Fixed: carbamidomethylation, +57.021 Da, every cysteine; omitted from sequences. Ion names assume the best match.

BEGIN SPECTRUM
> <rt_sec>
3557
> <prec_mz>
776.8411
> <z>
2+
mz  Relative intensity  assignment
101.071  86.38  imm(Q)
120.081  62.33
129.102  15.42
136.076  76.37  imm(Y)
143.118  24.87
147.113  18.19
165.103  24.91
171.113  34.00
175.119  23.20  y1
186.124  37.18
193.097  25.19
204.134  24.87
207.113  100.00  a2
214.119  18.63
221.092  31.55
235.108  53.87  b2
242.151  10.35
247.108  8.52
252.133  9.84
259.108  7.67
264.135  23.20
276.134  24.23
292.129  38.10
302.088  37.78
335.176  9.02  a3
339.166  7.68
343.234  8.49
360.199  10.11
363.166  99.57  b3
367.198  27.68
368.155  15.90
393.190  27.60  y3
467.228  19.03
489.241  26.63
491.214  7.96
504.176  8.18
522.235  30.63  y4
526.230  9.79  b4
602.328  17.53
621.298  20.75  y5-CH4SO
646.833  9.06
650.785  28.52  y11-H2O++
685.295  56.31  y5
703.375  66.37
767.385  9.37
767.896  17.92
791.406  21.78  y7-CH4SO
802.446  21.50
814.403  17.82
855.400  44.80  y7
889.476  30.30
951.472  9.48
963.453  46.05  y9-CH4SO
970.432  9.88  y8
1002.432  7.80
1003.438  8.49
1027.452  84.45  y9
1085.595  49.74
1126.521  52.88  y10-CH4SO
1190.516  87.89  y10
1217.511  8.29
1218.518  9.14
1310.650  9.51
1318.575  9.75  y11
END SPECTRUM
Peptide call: AYQYGDGLYEAM[+15.9949]R 99%
Modified residues: oxidation on M12
Precursor error: +0.8 ppm
Taxon: Liquorilactobacillus hordei
Order not fixed by the main ion series: A1-Y2, G7-L8, A11-M12

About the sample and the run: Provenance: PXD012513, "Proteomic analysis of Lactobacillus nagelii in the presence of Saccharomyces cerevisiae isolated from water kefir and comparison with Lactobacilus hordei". Sample conditions: organism: Liquorilactobacillus hordei; strain: TMW 1.1822; material: whole culture cells; treatment: none (single culture); time: 10 hour; medium: water kefir medium. Protease: trypsin. Spectra were recorded on Q Exactive HF using HCD fragmentation.